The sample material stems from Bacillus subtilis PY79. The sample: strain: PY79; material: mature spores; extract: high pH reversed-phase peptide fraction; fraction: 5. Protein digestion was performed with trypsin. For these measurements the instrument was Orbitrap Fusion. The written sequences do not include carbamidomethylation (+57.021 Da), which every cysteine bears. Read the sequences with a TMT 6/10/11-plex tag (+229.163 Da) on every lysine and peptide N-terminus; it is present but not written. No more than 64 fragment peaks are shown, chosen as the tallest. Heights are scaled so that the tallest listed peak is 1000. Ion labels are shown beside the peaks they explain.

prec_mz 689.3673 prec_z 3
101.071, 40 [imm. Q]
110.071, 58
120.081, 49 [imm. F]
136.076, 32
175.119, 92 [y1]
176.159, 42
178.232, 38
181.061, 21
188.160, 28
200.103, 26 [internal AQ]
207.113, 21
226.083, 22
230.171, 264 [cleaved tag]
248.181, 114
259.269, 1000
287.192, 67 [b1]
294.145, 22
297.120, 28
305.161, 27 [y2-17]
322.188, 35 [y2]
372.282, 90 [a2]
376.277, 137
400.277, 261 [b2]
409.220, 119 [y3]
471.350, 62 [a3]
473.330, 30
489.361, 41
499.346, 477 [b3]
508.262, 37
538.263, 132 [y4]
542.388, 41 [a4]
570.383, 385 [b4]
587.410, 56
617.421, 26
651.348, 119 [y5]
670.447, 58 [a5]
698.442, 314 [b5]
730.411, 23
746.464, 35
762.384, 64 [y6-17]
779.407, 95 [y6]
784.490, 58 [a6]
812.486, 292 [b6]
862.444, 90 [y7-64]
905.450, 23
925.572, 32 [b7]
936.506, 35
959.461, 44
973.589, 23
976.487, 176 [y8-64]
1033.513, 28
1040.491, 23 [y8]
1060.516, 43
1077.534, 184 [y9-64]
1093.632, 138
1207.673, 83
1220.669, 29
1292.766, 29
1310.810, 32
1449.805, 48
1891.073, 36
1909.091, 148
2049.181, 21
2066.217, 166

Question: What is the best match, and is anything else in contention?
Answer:
#1 GIVAQNLTNM[Oxidation]QIESFR, 99%
Likely co-fragmented peptide: YDKLDNIEQLK (3+, m/z 689.41): y1 376.277, y2 489.361, b2 508.262, y3 617.421, y4 746.464, y6 973.589, b5 1093.632, b6 1207.673, b8 1449.805